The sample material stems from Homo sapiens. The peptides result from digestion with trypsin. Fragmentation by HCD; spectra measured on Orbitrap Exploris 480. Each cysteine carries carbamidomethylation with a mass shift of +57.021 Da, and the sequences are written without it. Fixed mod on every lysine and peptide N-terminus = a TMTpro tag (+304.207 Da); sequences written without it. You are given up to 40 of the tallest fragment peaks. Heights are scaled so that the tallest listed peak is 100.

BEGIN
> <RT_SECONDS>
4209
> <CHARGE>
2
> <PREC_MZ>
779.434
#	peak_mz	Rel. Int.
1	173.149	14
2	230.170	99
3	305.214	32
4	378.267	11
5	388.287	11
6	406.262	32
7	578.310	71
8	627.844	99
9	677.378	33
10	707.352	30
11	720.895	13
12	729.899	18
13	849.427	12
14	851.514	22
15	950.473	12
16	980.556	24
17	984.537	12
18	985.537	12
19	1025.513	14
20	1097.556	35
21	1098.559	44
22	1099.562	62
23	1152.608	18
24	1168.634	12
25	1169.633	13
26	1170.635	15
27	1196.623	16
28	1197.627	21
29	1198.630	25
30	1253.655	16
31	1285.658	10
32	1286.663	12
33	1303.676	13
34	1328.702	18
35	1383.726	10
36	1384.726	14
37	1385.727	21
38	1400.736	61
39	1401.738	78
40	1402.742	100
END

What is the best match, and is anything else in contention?
TGDEKDVSV
Posterior probability: 0.98

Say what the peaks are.
851.514 y5 | 980.556 y6 +E | 1152.608 y8 +GD | 406.262 b1 +T | 578.310 b3 +GD | 707.352 b4 +E | 627.844 b6^2 +KD | 677.378 b7^2 +V | 720.895 b8^2 +S | 378.267 a1 | 305.214 tag ion

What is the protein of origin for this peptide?
Hsp90 co-chaperone Cdc37 (CDC37, Q16543), residues 370 to 378.

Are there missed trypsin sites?
After K5; 1 in total.

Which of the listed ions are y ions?
y5, y6 and y8.